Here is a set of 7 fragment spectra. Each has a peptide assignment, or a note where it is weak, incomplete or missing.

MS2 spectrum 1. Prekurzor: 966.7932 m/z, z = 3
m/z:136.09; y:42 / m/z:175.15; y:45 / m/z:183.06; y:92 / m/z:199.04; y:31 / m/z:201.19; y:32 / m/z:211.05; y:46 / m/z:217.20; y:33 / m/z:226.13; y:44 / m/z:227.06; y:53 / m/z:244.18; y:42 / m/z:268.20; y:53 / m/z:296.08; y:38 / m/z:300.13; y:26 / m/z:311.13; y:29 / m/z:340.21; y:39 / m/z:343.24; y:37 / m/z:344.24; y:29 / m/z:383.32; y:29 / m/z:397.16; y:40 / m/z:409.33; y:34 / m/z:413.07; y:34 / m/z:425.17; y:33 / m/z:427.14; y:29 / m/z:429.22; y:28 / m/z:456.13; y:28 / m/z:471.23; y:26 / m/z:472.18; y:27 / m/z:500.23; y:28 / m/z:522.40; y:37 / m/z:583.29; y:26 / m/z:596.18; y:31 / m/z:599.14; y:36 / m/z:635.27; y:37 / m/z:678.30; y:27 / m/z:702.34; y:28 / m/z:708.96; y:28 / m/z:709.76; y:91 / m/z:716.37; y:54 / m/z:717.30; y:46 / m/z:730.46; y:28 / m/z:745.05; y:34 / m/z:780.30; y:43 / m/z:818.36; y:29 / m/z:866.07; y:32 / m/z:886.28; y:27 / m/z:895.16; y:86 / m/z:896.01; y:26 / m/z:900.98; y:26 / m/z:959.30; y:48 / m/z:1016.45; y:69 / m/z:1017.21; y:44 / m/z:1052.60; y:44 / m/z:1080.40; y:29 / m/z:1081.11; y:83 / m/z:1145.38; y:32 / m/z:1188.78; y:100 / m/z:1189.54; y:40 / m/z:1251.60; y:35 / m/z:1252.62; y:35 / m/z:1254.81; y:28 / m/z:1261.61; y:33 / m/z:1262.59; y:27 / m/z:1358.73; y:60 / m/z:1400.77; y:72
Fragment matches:
- y1 +R, 175.15
- y5, 678.30
- y13^2, 745.05
- y14^2 +A, 780.30
- y17^2 +GAT, 895.16
- y18^2 +E, 959.30
- y19^2 +N, 1016.45
- y21^2 +GA, 1080.40
- y22^2 +E, 1145.38
- y23^2 +S, 1188.78
- b2-H3PO4, 183.06
- b4-H3PO4, 425.17
- y17-H2O^2 or y17-NH3^2, 886.28
Likeliest peptide: LS[+79.9663]LESEGANEGATAAPELSALEEAFRR (likely); or LSLES[+79.9663]EGANEGATAAPELSALEEAFRR (unlikely)

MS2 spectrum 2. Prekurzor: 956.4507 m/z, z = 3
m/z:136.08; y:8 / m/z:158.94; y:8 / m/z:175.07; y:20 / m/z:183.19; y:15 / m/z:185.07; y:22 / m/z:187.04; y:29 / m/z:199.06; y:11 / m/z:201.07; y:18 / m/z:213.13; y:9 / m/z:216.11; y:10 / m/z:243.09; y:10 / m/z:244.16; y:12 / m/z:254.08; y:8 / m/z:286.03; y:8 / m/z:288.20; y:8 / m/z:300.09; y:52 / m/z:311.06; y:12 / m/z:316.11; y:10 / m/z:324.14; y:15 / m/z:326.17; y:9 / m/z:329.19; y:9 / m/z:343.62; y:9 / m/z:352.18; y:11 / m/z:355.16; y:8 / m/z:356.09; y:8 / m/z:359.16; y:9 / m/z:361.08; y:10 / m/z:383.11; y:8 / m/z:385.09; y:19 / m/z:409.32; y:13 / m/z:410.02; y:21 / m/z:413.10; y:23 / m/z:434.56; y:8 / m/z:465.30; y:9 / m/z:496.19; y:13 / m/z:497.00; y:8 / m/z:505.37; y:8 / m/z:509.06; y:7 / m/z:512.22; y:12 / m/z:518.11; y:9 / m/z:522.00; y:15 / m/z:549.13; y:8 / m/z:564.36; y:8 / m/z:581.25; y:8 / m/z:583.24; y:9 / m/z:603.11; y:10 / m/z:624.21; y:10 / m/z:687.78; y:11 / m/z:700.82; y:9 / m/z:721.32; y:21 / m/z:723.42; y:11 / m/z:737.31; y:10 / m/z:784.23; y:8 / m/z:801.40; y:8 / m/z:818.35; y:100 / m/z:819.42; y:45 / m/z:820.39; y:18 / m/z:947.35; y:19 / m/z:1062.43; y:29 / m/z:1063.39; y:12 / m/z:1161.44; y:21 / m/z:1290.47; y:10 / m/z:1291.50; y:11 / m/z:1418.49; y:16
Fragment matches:
- y1 +R, 175.07
- y2 +L, 288.20
- y3 +A, 359.16
- y4 +H, 496.19
- y5 +Q, 624.21
- y6 +P, 721.32
- y6^2, 361.08
- y7 +P, 818.35
- y8 +E, 947.35
- y9 +D, 1062.43
- y10 +V, 1161.44
- y10^2, 581.25
- y11 +E, 1290.47
- y12 +Q, 1418.49
- b2 +[+42.0106]-AA, 185.07
- b3 +D, 300.09
- b4 +I, 413.10
- y7-NH3, 801.40
- y12-H2O^2, 700.82
- y13-H2O^3, 505.37
- a4, 385.09
- imm W, 158.94
- y7 isotope, 819.42
- y9 isotope, 1063.39
Likeliest peptide: [+42.0106]-AADIS[+79.9663]QWAGPLCLQEVDEPPQHALR at M+1 (probable)

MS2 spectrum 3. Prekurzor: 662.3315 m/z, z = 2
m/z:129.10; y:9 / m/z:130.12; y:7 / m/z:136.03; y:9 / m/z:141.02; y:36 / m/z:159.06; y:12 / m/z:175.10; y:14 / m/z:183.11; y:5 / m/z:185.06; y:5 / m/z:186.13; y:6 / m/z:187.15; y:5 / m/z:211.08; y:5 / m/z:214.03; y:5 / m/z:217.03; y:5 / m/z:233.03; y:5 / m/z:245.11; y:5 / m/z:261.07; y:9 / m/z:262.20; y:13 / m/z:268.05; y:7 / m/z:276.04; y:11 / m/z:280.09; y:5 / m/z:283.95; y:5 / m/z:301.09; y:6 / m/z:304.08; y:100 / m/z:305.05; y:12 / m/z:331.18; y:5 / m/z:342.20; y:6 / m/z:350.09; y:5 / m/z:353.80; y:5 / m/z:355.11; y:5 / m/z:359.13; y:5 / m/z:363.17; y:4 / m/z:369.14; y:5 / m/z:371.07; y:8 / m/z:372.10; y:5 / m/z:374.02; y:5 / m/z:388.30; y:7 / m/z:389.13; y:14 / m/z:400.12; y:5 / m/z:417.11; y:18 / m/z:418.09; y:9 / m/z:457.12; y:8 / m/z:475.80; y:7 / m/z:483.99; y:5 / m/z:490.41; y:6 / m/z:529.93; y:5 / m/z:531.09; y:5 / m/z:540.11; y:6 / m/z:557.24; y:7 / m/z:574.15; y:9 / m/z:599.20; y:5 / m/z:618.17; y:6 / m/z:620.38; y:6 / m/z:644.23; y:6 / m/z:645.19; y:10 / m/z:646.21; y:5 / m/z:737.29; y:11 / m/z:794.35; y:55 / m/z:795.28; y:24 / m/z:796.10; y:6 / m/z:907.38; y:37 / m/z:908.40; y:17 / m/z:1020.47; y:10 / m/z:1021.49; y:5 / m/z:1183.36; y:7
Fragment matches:
- y1 +R, 175.10
- y2 +Q[+0.9840], 304.08
- y3 +L, 417.11
- b2 +NA, 186.13
- b4 +VG, 342.20
- b5 +D, 457.12
- b7 +S[+79.9663]L, 737.29
- b8 +G, 794.35
- b9 +I, 907.38
- b10 +L, 1020.47
- y3-NH3, 400.12
- b3-NH3, 268.05
- b8 isotope, 795.28
- b9 isotope, 908.40
Likeliest peptide: NAVGDS[+79.9663]LGILQ[+0.9840]R (possible); or NAVGDS[+79.9663]LGILQR at M+1 (unlikely)

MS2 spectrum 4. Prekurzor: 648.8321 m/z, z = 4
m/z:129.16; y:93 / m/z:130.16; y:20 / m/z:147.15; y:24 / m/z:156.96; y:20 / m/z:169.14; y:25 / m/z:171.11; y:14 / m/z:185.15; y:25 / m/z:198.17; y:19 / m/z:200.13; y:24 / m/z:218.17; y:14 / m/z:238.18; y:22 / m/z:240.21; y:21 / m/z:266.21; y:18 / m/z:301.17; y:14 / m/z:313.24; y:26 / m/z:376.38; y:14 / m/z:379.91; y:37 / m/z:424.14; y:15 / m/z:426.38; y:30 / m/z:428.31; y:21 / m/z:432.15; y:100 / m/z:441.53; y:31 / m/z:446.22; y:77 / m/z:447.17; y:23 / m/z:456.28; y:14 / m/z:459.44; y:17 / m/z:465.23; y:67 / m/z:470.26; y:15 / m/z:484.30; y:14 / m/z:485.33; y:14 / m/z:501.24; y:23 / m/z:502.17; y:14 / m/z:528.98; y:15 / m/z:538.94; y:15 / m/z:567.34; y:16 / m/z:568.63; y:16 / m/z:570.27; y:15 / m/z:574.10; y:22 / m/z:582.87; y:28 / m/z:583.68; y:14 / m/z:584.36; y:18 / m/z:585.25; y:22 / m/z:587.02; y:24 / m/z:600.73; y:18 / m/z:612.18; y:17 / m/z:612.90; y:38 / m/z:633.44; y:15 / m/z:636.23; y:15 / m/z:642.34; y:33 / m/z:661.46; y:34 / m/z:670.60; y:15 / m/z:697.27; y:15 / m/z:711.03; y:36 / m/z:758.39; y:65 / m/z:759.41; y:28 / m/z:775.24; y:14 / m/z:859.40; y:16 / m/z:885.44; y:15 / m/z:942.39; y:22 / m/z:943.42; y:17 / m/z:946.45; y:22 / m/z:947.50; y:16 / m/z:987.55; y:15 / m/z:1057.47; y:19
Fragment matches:
- y1 +K, 147.15
- y4 +PSD, 446.22
- y7 +PSK, 758.39
- y7^2, 379.91
- y8 +T, 859.40
- y9 +S, 946.45
- b5, 642.34
- b8 +PFT, 987.55
- y10-NH3, 1057.47
- b2-NH3, 240.21
- b11-H3PO4^2, 612.90
- b2^2 or y1-H2O, 129.16
- b11^3 or b12-H3PO4^3, 441.53
- y6 or b12-H3PO4^2, 661.46
- y4 isotope, 447.17
- y7 isotope, 759.41
- y9 isotope, 947.50
Likeliest peptide: KKEQKPFTPAS[+79.9663]PVQSTPSKPSDK (likely); or KKEQKPFT[+79.9663]PASPVQSTPSKPSDK (unlikely)

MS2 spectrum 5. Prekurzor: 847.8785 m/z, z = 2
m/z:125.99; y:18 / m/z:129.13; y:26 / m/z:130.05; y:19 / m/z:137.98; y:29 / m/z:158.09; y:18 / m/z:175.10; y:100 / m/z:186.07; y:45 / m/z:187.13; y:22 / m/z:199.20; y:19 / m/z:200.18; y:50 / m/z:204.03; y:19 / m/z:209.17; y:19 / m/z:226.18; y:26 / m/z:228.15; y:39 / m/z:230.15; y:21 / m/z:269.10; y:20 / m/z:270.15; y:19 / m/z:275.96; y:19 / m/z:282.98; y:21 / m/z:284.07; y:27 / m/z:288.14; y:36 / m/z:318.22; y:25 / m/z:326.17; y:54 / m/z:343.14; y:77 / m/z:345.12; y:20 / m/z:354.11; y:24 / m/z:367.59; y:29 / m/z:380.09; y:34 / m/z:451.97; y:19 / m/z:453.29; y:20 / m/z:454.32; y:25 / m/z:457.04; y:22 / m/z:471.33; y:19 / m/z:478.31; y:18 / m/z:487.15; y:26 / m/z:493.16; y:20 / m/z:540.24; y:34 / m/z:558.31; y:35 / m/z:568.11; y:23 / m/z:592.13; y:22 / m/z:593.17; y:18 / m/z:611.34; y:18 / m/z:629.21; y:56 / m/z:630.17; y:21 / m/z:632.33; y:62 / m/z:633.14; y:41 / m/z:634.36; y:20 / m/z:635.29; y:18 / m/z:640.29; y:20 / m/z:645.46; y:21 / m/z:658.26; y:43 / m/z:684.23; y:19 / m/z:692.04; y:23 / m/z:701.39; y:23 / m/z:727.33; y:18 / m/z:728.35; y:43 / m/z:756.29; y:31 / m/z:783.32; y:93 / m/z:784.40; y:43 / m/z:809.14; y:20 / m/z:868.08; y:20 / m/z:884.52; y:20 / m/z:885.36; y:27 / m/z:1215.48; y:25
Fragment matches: -
Likeliest peptide: no confident match

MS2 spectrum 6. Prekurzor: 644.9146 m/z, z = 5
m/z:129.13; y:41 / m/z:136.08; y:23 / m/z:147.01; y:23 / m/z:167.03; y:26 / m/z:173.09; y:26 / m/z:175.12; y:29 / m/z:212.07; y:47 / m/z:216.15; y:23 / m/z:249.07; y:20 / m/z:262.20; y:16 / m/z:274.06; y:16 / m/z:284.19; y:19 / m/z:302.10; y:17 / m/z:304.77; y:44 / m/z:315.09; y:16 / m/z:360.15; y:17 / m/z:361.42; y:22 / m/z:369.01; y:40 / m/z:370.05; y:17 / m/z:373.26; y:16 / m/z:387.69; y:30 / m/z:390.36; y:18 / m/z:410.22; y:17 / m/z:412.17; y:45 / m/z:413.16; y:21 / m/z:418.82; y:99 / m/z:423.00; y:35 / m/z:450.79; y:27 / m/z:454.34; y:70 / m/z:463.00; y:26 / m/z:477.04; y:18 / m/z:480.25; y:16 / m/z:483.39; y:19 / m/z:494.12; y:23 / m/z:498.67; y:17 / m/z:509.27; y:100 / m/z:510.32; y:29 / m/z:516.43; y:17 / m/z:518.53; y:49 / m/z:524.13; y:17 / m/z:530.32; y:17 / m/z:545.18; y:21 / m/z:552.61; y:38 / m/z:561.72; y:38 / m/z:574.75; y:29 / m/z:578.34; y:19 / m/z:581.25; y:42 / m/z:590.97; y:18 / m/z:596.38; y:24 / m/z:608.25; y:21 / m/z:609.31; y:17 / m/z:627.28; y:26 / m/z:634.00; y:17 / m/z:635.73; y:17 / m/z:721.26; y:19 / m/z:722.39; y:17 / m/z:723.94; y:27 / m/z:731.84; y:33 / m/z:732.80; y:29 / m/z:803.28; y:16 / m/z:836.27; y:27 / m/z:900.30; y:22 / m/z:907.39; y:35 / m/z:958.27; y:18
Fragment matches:
- y1 +K, 147.01
- y3 +PA, 315.09
- y4 +P, 412.17
- y5 +P, 509.27
- y6 +S, 596.38
- b3 +REH, 423.00
- b3^2, 212.07
- b4 +A, 494.12
- b5 +N, 608.25
- b5^2, 304.77
- b6 +I, 721.26
- b7 +D, 836.27
- b7^2, 418.82
- b8 +A, 907.39
- b8^2, 454.34
- b10^2 +QS, 561.72
- a1 or y1-H2O, 129.13
- y12-H3PO4^2 or b11-H2O^2, 581.25
- y5 isotope, 510.32
Likeliest peptide: REHANIDAQSGSQAPNPSTTIS[+79.9663]PGKSPPPAK (unlikely); or REHANIDAQS[+79.9663]GSQAPNPSTTISPGKSPPPAK (unlikely); or REHANIDAQSGS[+79.9663]QAPNPSTTISPGKSPPPAK (unlikely); or REHANIDAQSGSQAPNPSTTISPGKS[+79.9663]PPPAK (unlikely)

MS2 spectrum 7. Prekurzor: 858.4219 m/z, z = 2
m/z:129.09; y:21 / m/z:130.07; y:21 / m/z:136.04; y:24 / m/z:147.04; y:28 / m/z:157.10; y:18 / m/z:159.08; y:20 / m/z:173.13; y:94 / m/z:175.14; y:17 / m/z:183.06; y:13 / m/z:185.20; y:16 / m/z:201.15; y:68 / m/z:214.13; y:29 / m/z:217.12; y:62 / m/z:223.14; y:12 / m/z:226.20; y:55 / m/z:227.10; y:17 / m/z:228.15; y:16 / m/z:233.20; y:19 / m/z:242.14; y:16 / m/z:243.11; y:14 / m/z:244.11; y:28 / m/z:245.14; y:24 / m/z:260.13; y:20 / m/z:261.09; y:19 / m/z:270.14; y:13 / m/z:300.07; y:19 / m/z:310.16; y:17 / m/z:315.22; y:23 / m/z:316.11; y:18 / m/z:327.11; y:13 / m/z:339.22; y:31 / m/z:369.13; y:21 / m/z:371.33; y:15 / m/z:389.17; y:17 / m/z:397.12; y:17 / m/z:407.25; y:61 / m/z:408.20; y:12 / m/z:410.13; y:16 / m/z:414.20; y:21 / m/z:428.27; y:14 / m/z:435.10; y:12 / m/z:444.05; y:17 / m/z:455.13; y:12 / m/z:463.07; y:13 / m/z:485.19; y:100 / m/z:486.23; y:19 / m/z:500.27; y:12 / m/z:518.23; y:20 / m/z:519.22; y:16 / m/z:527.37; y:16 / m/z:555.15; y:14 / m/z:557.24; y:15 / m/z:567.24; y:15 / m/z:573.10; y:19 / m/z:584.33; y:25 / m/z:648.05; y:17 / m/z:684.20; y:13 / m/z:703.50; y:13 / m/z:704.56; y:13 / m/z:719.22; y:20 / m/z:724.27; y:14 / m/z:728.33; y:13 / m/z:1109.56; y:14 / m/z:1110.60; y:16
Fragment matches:
- y1 +K, 147.04
- y2 +Y, 310.16
- y3 +P, 407.25
- y6 +ALQ, 719.22
- b2 +TV, 201.15
- b3 +V, 300.07
- b4 +N, 414.20
- b5 +I, 527.37
- y1-H2O, 129.09
- y1-NH3, 130.07
- y3-H2O, 389.17
- y4-NH3, 518.23
- b2-H2O, 183.06
- b4-NH3, 397.12
- a2, 173.13
- imm Y, 136.04
- y3 isotope, 408.20
Likeliest peptide: TVVNISS[+79.9663]LCALQPYK (possible); or TVVNIS[+79.9663]SLCALQPYK (possible)

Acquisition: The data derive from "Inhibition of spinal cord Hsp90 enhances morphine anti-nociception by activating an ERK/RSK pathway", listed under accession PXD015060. The sample originates from Mus musculus. MS used: Orbitrap Fusion Lumos. Fragment masses are of low resolution, good to about 0.5 m/z.